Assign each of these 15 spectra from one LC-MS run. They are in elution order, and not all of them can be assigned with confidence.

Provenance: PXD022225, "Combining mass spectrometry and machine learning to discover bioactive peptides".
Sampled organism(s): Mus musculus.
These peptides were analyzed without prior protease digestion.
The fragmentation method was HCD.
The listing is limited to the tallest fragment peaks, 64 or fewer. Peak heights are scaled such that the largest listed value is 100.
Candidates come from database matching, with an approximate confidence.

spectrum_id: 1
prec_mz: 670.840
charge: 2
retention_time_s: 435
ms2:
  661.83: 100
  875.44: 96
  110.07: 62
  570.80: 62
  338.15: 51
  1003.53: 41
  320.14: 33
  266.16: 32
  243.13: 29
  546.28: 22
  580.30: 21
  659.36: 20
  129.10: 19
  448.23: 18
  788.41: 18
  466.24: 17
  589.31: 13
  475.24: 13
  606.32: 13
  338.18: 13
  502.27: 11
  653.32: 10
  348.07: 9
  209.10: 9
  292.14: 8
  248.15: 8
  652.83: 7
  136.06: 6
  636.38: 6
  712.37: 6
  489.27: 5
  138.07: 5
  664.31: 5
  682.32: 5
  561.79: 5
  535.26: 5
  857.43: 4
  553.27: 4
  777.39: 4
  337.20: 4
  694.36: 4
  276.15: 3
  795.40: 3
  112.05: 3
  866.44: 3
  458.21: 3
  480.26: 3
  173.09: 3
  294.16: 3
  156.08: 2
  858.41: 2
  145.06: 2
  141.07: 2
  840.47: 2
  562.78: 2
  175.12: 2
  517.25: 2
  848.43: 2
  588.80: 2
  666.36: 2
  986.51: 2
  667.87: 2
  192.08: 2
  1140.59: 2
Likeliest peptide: none found

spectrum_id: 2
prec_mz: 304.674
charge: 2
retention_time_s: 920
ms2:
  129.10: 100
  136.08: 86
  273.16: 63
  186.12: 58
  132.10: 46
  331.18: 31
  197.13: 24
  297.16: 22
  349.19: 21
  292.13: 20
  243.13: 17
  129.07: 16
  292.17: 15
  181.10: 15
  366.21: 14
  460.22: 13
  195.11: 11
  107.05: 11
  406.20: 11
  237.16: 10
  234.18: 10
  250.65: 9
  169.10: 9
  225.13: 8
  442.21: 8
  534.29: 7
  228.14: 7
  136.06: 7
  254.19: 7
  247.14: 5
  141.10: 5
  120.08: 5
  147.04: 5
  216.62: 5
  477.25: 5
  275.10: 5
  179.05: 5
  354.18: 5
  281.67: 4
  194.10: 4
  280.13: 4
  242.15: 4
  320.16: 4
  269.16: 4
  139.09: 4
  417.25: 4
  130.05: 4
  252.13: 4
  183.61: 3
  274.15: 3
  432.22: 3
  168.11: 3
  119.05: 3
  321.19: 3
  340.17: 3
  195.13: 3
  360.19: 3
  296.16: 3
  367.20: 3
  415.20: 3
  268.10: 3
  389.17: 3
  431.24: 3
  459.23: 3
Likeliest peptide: unidentified

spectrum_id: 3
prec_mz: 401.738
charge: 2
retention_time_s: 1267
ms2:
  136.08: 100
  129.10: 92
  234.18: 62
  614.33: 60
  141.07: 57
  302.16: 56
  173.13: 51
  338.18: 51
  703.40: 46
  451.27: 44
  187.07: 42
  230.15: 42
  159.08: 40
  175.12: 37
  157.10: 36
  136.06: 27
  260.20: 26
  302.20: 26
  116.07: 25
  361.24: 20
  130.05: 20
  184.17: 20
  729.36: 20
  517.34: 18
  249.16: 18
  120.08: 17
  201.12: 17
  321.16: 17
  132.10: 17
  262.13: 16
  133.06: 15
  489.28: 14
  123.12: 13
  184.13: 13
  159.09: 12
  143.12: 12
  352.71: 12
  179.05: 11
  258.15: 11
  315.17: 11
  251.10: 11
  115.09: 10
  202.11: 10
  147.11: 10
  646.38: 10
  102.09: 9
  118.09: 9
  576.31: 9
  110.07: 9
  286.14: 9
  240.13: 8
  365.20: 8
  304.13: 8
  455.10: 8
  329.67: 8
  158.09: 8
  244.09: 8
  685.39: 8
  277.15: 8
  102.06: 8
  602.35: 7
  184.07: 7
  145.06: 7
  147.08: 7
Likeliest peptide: VGEGVTKL [highly likely, 95%]
PTMs: none
Monoisotopic mass: 801.4596 Da
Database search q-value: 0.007
Marked peaks: y1 = 132.10, y2 = 260.20, y3 = 361.24, y5 = 517.34, y6 = 646.38, y7 = 703.40, b2 = 157.10, b3 = 286.14, y7-H2O = 685.39, a2 = 129.10, a3 = 258.15, int(GEG) = 244.09, imm(E) = 102.06

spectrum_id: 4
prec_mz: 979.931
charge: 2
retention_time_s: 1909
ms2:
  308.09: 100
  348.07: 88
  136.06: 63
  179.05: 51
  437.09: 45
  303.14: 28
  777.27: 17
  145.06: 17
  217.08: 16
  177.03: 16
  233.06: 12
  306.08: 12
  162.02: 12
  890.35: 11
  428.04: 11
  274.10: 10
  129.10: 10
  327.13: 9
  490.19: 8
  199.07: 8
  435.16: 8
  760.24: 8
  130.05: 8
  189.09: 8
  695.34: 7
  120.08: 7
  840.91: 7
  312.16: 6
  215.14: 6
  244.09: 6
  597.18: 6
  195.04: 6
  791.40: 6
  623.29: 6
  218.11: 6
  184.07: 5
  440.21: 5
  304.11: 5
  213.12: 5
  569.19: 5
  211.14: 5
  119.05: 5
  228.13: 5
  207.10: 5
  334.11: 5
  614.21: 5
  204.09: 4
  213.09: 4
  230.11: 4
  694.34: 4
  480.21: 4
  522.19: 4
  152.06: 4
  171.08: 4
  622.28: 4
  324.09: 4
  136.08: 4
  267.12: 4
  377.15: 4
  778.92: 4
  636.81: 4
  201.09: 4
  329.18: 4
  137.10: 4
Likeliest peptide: ESIQKDSSSTNLESMDTS [about even, 60%]; or something else [about even, 40%]
Marked peaks: y2 = 207.10, b2 = 217.08, y3-H2O = 304.11, y4-H2O = 435.16, y5-H2O = 522.19, b2-H2O = 199.07, b3-H2O = 312.16, b4-H2O = 440.21, b12-H2O 2+ = 636.81, a2 = 189.09

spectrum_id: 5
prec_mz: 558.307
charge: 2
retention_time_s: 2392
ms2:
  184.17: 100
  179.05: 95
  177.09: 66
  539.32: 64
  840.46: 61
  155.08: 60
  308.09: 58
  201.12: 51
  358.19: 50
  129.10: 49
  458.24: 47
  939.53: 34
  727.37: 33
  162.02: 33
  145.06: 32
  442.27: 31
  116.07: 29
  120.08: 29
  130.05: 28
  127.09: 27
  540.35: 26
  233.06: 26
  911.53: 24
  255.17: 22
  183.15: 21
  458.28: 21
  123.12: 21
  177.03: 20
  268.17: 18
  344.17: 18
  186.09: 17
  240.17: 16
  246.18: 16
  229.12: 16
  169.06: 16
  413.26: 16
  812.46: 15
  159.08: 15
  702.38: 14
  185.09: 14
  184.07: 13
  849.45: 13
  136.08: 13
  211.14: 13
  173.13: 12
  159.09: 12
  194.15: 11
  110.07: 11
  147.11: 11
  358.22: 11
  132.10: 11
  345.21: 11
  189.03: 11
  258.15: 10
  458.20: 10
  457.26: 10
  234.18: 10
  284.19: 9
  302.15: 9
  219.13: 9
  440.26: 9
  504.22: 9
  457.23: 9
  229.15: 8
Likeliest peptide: (ac)-SSSRPVALVTG [more likely than not, 65%]; or something else [less likely, 35%]
Marked peaks: y2 = 177.09, b1 = 130.05, b7 = 727.37, b8 = 840.46, b9 = 939.53, y2-H2O = 159.08, y3-H2O = 258.15, y5-H2O = 442.27, a8 = 812.46, a9 = 911.53

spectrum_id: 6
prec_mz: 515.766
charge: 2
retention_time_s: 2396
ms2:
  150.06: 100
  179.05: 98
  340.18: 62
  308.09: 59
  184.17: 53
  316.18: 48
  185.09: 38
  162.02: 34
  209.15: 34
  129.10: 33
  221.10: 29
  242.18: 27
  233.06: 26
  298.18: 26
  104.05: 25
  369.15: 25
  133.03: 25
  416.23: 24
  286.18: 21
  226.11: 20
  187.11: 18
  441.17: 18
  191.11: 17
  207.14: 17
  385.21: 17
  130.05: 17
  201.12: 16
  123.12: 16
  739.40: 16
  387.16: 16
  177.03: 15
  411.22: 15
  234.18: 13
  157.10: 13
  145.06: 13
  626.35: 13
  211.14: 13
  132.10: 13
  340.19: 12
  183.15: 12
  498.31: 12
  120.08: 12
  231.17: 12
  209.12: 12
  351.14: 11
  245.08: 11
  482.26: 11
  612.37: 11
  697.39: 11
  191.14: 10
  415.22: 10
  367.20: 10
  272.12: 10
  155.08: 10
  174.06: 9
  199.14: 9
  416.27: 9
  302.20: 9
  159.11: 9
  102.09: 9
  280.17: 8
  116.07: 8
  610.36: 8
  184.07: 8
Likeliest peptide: (ac)-AASKPIEAAM [highly likely, 90%]
PTMs: acetylation on the N-terminus
Monoisotopic mass: 1029.5165 Da
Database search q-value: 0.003
Marked peaks: y1 = 150.06, y2 = 221.10, b2 = 185.09, b3 = 272.12, b6 = 610.36, b7 = 739.40, a2 = 157.10, imm(M) = 104.05

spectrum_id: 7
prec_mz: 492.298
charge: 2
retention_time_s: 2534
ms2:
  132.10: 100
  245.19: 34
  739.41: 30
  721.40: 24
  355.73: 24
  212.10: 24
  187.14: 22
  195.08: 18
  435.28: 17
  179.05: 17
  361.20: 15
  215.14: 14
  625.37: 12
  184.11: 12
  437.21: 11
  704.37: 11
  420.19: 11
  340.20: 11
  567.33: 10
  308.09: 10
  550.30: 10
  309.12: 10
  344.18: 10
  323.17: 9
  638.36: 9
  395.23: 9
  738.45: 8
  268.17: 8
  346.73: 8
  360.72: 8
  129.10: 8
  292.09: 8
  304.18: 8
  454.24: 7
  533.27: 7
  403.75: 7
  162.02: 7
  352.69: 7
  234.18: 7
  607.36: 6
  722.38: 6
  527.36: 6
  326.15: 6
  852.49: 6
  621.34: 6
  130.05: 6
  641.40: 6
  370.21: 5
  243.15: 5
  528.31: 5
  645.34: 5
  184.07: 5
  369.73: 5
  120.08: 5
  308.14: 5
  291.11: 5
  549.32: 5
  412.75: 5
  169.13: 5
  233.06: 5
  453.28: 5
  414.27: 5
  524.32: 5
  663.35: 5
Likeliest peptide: NPNKIATII [almost certain, 99%]
PTMs: none
Monoisotopic mass: 982.5811 Da
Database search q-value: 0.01
Marked peaks: y1 = 132.10, y2 = 245.19, y8 2+ = 435.28, b2 = 212.10, b3 = 326.15, b4 = 454.24, b5 = 567.33, b6 = 638.36, b7 = 739.41, b7 2+ = 370.21, b8 = 852.49, b2-NH3 = 195.08, b3-H2O = 308.14, b3-NH3 = 309.12, b4-NH3 = 437.21, b5-H2O = 549.32, b5-NH3 = 550.30, b6-NH3 = 621.34, b7-H2O = 721.40, b7-NH3 = 722.38, b7-H2O 2+ = 361.20, a2 = 184.11, int(TI-CO) = 187.14, int(TI) = 215.14, int(NK) = 243.15, int(PNK) = 340.20, int(KIAT) = 414.27, int(PNKI) = 453.28, int(PNKIA) = 524.32, int(PNKIAT) = 625.37

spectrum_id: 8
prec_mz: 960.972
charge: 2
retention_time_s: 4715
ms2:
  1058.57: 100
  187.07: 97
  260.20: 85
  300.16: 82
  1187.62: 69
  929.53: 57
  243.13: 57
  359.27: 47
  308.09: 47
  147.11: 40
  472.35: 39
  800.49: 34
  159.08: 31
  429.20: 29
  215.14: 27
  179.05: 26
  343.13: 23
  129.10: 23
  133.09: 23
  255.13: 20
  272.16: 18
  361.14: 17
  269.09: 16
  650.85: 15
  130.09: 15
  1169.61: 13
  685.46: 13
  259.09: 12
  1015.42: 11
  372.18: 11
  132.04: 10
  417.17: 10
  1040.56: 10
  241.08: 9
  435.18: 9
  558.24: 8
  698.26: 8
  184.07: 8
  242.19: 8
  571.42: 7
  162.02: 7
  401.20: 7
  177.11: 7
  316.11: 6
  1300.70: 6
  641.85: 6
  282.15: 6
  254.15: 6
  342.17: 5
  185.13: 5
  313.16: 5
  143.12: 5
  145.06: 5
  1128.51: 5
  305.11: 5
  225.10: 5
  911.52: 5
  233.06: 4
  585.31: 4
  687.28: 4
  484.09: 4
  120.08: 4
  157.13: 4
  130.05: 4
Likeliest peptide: none found

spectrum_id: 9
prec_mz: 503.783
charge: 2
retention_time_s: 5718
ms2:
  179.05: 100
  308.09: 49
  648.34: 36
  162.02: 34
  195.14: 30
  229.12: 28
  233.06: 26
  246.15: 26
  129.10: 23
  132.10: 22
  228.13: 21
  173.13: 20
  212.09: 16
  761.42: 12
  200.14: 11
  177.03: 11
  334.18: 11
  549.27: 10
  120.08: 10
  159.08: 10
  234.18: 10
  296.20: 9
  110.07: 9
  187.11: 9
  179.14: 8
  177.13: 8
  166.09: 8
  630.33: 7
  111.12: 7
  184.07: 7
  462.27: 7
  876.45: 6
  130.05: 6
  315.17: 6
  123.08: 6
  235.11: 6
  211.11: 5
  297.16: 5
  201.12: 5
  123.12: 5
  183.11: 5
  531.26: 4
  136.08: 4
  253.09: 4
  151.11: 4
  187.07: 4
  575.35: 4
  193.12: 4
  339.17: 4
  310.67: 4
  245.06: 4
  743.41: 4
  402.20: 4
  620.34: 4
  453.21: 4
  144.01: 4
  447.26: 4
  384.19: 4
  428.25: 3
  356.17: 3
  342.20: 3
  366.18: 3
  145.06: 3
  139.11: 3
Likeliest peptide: DAKSFVLNL [almost certain, 99%]
PTMs: none
Monoisotopic mass: 1005.5495 Da
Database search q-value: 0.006
Marked peaks: y1 = 132.10, y2 = 246.15, b2 = 187.07, b3 = 315.17, b4 = 402.20, b5 = 549.27, b6 = 648.34, b7 = 761.42, y2-H2O = 228.13, y2-NH3 = 229.12, y3-NH3 = 342.20, b3-H2O = 297.16, b4-H2O = 384.19, b5-H2O = 531.26, b6-H2O = 630.33, b7-H2O = 743.41, a2 = 159.08, a6 = 620.34, int(SFV) = 334.18, int(SFVL) = 447.26, int(KSFV) = 462.27, imm(F) = 120.08

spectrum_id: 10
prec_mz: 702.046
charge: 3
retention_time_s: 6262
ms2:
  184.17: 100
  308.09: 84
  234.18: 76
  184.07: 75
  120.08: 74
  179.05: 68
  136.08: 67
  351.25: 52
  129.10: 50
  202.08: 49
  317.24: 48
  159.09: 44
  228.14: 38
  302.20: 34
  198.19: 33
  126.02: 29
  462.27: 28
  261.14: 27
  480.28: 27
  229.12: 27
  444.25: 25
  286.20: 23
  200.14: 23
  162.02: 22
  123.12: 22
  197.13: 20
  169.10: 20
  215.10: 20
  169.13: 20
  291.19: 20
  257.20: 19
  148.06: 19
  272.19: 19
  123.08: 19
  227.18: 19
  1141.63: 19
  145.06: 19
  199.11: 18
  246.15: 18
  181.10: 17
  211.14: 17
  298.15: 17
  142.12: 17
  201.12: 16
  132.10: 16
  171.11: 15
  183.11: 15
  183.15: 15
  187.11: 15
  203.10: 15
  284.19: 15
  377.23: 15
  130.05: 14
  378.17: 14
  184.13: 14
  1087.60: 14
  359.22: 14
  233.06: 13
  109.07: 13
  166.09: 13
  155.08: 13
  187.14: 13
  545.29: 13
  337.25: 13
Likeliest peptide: unknown

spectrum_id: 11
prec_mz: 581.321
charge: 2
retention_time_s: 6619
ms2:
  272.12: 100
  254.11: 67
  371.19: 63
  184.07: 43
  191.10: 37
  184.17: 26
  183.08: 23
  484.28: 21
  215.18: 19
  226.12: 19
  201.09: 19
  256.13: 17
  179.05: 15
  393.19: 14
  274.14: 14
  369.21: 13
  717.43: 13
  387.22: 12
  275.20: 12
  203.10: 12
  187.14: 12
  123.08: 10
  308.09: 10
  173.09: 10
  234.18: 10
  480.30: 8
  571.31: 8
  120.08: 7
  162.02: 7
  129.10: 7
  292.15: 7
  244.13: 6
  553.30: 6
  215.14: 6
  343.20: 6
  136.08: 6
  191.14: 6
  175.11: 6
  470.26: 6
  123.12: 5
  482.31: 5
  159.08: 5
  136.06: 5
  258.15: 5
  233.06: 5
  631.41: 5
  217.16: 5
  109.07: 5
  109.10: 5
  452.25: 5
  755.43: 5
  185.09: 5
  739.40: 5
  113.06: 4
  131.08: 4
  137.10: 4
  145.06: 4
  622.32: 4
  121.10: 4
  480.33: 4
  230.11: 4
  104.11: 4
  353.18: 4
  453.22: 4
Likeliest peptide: (ac)-ASAVLSSVLTTA [almost certain, 98%]
PTMs: acetylation on the N-terminus
Monoisotopic mass: 1160.6289 Da
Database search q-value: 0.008
Marked peaks: y2 = 191.10, y3 = 292.15, b2 = 201.09, b3 = 272.12, b4 = 371.19, b5 = 484.28, b6 = 571.31, y3-H2O = 274.14, y4-H2O = 387.22, b2-H2O = 183.08, b3-H2O = 254.11, b4-H2O = 353.18, b6-H2O = 553.30, b8-H2O = 739.40, a2 = 173.09, a3 = 244.13, a4 = 343.20, int(SA-CO) = 131.08, int(SA) = 159.08, int(TT-CO) = 175.11, int(TT-H2O) = 185.09, int(LT-CO) = 187.14, int(TT) = 203.10, int(LT) = 215.14, int(SAV) = 258.15

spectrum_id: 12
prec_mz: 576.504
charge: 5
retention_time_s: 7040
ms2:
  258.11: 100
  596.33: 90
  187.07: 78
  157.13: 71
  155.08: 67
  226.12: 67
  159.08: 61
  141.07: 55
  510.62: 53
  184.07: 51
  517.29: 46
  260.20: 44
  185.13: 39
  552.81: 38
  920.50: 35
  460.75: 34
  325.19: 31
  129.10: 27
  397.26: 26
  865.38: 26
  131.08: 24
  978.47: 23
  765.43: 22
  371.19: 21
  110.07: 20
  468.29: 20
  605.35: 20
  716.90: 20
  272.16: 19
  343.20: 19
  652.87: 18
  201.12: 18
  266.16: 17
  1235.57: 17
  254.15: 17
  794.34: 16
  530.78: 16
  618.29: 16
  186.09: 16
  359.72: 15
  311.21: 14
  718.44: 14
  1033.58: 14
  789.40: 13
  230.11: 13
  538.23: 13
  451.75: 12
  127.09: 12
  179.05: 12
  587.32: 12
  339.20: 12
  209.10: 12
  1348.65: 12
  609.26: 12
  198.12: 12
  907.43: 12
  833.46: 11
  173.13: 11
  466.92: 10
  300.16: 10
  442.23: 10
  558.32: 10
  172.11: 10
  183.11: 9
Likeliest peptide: none found

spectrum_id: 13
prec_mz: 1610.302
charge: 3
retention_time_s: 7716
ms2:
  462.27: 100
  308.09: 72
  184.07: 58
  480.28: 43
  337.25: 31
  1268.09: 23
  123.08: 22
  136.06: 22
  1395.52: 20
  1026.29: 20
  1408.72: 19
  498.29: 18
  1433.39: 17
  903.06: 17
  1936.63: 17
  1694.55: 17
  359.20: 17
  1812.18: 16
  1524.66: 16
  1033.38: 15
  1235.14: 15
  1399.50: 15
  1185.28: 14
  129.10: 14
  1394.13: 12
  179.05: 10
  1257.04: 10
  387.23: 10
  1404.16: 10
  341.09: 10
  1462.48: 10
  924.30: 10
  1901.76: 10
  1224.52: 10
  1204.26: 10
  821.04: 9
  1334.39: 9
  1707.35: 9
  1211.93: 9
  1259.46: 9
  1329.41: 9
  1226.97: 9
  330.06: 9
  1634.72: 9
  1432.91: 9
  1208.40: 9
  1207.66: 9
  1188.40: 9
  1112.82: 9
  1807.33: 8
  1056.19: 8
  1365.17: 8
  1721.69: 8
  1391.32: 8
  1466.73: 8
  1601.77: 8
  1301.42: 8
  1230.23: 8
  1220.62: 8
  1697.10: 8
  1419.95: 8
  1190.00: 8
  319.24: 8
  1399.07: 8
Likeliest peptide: none found

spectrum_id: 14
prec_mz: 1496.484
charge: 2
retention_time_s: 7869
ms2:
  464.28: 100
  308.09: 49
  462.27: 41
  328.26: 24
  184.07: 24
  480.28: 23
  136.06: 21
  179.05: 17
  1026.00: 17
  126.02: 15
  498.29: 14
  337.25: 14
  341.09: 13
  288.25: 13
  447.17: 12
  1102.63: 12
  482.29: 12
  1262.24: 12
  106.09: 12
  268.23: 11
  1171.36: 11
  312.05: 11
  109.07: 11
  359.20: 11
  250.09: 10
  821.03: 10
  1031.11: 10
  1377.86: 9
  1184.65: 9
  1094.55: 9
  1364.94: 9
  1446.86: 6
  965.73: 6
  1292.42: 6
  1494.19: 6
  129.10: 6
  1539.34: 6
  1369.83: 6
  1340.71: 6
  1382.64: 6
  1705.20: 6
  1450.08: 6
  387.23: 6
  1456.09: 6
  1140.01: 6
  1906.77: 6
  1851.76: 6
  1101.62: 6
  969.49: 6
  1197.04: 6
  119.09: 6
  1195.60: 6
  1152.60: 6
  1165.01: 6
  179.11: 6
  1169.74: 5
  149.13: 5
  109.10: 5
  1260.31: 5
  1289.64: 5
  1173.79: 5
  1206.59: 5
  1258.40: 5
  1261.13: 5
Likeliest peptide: not identified

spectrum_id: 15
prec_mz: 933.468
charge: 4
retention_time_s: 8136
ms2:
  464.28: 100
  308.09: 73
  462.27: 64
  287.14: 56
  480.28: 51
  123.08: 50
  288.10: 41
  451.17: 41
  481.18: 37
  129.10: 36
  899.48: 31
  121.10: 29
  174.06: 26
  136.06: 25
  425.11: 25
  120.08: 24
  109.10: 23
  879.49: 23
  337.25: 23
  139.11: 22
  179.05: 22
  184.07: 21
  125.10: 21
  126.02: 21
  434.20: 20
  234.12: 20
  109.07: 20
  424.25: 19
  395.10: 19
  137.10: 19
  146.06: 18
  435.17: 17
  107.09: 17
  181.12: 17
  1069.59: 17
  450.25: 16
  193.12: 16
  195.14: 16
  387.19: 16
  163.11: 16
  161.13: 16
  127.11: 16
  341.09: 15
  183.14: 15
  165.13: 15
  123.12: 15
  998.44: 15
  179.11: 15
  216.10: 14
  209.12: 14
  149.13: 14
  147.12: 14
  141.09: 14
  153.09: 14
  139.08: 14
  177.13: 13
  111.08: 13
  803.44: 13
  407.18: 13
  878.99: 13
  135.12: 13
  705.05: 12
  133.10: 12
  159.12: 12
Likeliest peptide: unassigned